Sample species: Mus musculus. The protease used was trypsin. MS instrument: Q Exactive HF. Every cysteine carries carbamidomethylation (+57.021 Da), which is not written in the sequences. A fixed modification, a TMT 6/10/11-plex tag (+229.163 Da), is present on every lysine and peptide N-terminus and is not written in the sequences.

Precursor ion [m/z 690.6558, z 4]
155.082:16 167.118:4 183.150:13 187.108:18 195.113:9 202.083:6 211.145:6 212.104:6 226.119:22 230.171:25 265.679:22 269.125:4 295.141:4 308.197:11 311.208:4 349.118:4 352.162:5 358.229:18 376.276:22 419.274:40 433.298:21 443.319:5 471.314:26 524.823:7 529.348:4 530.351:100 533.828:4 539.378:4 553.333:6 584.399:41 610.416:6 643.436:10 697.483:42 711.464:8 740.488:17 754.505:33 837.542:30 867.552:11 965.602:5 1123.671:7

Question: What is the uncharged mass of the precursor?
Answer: With 1.00728 as the proton mass, (m/z − 1.00728) × 4 = 2758.594 Da.

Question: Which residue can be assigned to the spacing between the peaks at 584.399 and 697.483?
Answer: Here the gap is 113.084, a match for leucine or isoleucine (L/I) with its residue mass of 113.084.

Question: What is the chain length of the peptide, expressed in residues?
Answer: The peptide is 24 residues long.

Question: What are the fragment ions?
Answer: 376.276 [y1], 433.298 [y2], 530.351 [y3], 265.679 [y3^2+], 643.436 [y4], 740.488 [y5], 837.542 [y6], 419.274 [y6^2+], 358.229 [b1], 471.314 [b2], 584.399 [b3], 697.483 [b4], 754.505 [b5], 965.602 [b7], 1123.671 [b9], 443.319 [a2], 155.082 [internal GP], 167.118 [internal PP-CO], 183.150 [internal LP-CO], 195.113 [internal PP], 202.083 [internal SGG], 211.145 [internal LP], 212.104 [internal PN], 226.119 [internal PGA], 269.125 [internal GPN], 308.197 [internal LPP], 349.118 [internal SGGM(ox)], 230.171 [whole tag]

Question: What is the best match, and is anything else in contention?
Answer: QILLGPNTGLSGGM(ox)PGALPPLPGK (99%)

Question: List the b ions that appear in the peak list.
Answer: b1, b2, b3, b4, b5, b7 and b9.